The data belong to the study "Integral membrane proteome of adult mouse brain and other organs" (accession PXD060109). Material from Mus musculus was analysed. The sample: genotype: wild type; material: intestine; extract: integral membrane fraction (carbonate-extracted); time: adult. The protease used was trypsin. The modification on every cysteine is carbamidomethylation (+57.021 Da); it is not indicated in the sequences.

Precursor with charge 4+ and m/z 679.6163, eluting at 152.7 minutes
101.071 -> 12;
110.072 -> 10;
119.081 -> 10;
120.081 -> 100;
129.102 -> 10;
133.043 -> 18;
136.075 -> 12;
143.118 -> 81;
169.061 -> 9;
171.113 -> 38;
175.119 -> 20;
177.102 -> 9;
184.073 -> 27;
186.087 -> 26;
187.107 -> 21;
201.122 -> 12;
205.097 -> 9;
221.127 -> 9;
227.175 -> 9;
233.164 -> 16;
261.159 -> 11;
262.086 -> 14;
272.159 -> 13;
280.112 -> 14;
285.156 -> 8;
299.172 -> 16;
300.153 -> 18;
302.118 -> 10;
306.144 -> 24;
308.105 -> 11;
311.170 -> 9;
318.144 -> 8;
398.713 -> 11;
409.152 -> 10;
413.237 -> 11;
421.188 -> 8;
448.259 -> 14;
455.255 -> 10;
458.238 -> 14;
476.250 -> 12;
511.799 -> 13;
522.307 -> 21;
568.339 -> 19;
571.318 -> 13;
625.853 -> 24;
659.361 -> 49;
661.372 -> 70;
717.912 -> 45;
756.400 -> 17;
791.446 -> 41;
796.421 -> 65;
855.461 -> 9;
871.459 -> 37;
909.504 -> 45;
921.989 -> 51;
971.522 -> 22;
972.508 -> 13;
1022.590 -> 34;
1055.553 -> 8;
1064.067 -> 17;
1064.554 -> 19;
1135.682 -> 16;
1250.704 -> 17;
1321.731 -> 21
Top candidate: GLTGFLGQVTCFLADIILHHYIAR (confidence 99%)
Mods: only the fixed ones; Monoisotopic mass: 2714.4367 Da; Precursor mass error: -0.2 ppm; Explained intensity: 89%; Cleavages seen: 18 of 23; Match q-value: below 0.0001; Taxon: Mus musculus
Peak assignments:
101.071 -> 12 immonium Q;
110.072 -> 10 immonium H;
119.081 -> 10 none;
120.081 -> 100 immonium F;
129.102 -> 10 none;
133.043 -> 18 immonium C(cam);
136.075 -> 12 immonium Y;
143.118 -> 81 a2;
169.061 -> 9 none;
171.113 -> 38 b2;
175.119 -> 20 y1;
177.102 -> 9 GF-CO internal;
184.073 -> 27 none;
186.087 -> 26 GQ internal;
187.107 -> 21 none;
201.122 -> 12 VT internal;
205.097 -> 9 GF internal;
221.127 -> 9 none;
227.175 -> 9 II internal;
233.164 -> 16 FL-CO internal;
261.159 -> 11 FL internal;
262.086 -> 14 TC internal;
272.159 -> 13 b3;
280.112 -> 14 CF-CO internal;
285.156 -> 8 GQV internal;
299.172 -> 16 LGQ internal;
300.153 -> 18 LAD internal;
302.118 -> 10 none;
306.144 -> 24 TGF internal;
308.105 -> 11 CF internal;
311.170 -> 9 b4-H2O;
318.144 -> 8 none;
398.713 -> 11 y6^2;
409.152 -> 10 TCF internal;
413.237 -> 11 LADI internal;
421.188 -> 8 CFL internal;
448.259 -> 14 none;
455.255 -> 10 y7^2;
458.238 -> 14 b5-H2O;
476.250 -> 12 b5;
511.799 -> 13 y8^2;
522.307 -> 21 y4;
568.339 -> 19 y9^2;
571.318 -> 13 b6-H2O;
625.853 -> 24 y10^2;
659.361 -> 49 y5;
661.372 -> 70 y11^2;
717.912 -> 45 y12^2;
756.400 -> 17 b8-H2O;
791.446 -> 41 y13^2;
796.421 -> 65 y6;
855.461 -> 9 none;
871.459 -> 37 y14^2;
909.504 -> 45 y7;
921.989 -> 51 y15^2;
971.522 -> 22 y16^2;
972.508 -> 13 none;
1022.590 -> 34 y8;
1055.553 -> 8 y18-NH3^2;
1064.067 -> 17 y18^2;
1064.554 -> 19 none;
1135.682 -> 16 y9;
1250.704 -> 17 y10;
1321.731 -> 21 y11